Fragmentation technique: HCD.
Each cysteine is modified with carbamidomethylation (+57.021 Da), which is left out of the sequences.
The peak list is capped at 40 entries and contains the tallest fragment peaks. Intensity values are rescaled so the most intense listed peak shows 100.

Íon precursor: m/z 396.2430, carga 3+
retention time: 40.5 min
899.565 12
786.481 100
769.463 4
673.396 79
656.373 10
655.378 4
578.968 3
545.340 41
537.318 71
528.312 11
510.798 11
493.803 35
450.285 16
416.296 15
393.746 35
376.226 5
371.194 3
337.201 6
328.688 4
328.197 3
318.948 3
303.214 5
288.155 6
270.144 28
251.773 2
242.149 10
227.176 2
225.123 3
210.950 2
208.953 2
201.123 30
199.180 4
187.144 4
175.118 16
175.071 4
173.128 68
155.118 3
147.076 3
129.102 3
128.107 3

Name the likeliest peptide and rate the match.
ISSILQELKR
Certainty: 99%
Other possibilities: n/a

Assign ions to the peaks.
SS-CO internal 147.076
a2 173.128
SS internal 175.071
y1 175.118
IL-CO internal 199.180
b2 201.123
IL internal 227.176
LQ internal 242.149
b3-H2O 270.144
b3 288.155
y2 303.214
y5-H2O++ 328.197
y5-NH3++ 328.688
y5++ 337.201
LQE internal 371.194
y6++ 393.746
y3 416.296
y7++ 450.285
y8++ 493.803
y4-NH3 528.312
y9++ 537.318
y4 545.340
y5-NH3 656.373
y5 673.396
y6 786.481
y7 899.565

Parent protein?
Centrosomal protein of 170 kDa (CEP170, Q5SW79), residues 1473 to 1482; the same sequence is also encoded elsewhere (other genes: 1).